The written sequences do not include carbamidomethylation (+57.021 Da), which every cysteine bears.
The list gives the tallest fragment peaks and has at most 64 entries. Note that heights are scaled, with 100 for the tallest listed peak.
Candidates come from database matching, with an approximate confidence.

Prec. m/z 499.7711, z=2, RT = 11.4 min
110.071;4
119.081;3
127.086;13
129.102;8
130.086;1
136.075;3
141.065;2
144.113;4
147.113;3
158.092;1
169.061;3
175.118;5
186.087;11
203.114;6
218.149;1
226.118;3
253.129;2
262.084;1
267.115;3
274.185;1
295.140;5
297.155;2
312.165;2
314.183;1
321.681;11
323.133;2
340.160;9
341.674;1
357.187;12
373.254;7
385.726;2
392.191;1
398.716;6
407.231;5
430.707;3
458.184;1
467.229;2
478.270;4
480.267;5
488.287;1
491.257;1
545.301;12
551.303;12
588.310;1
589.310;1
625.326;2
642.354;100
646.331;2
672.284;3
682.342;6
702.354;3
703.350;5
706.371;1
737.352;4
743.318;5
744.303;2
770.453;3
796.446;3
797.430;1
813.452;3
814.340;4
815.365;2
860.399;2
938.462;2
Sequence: ANK[Carbamyl]PGDVVR, probability 90%
Molecular formula: C41H71N15O14
Monoisotopic mass: 997.5305 Da
Precursor error: -2.8 ppm
Cleavages seen: 6 of 8
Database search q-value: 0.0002
From protein: Cytosol aminopeptidase (LAP3, P28838)
Protein's organism: Homo sapiens
Peak assignments: 642.354 [y6+] | 357.187 [b3+] | 545.301 [y5+] | 321.681 [y6++] | 186.087 [b2+] | 340.160 [b3-NH3+] | 373.254 [y3+] | 398.716 [y7-NH3++] | 175.118 [y1+] | 407.231 [y7++] | 813.452 [y7+] | 169.061 [b2-NH3+] | 625.326 [y6-NH3+] | 158.092 [a2+] | 491.257 [parent-NH3++] | 274.185 [y2+]

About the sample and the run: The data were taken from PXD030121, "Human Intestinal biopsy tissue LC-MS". The sample was obtained from Homo sapiens. Sample details: material: colon biopsy tissue; clinical group: severe ulcerative colitis; treatment: none (no infliximab history). The protein sample was treated with trypsin for digestion. Spectra were acquired by HCD fragmentation; the instrument was Orbitrap Exploris 480.